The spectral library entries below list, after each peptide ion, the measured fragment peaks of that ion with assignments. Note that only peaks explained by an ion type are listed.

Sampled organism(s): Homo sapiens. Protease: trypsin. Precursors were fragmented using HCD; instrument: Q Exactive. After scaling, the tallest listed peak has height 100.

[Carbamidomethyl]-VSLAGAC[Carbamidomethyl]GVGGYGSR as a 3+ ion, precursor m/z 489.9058
129.102, 100 = a1
133.043, 14 = imm. C(cam)
136.076, 59 = imm. Y
157.097, 6 = b1
158.092, 19 = y1-17
175.119, 71 = y1
226.118, 20 = b2-18
242.150, 7 = LAG internal
244.130, 13 = b2
302.145, 6 = y3-17
319.170, 15 = y3
339.201, 23 = b3-18
357.214, 6 = b3
428.253, 5 = b4
485.270, 18 = b5
539.258, 6 = y5
596.278, 80 = y6
752.371, 12 = y8
Confidence: probable, 90%